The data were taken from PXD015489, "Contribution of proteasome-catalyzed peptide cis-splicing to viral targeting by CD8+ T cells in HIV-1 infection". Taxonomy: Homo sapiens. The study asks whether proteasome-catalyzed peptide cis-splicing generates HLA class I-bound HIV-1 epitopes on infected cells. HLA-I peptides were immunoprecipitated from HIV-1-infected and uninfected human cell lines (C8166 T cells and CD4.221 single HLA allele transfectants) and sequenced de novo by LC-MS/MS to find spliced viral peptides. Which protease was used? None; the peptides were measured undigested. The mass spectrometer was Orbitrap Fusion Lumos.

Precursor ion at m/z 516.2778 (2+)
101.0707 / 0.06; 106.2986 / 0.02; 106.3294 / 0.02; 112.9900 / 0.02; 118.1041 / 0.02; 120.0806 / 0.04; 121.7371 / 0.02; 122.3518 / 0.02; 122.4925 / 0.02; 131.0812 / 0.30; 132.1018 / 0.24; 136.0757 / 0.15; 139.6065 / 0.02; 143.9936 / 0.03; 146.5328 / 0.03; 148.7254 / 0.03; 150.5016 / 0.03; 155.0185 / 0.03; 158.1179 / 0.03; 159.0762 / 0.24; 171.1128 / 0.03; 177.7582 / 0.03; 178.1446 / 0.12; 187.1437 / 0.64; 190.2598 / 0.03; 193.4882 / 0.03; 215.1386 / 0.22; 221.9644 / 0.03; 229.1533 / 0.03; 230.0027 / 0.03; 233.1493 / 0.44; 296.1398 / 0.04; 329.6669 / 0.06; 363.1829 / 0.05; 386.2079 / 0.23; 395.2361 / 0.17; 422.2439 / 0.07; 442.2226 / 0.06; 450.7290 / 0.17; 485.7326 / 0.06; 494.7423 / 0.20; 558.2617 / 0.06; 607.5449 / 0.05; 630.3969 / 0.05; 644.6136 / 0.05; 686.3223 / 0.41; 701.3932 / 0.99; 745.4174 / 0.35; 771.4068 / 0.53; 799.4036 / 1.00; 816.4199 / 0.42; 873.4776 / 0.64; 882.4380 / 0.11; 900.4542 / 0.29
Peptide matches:
1) SAQDRQLTL, probability 0.99
Mods: none
Elemental formula: C42H74N14O16
Explained intensity: 57%
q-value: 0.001
Protein: Forkhead box protein K1 (FOXK1, P85037)
Position in protein: 320-328
Precursor neutral mass: 1030.541 Da
Order not shown by the fragments: S1-A2
Ions assigned: imm(Q) (101.0707), a2 (131.0812), y1 (132.1018), b2 (159.0762), y2-H2O (215.1386), y2 (233.1493), b8++ (450.7290), b5 (558.2617), y5 (630.3969), b6 (686.3223), y6 (745.4174), a7 (771.4068), b7 (799.4036), y7 (873.4776), b8-H2O (882.4380), b8 (900.4542)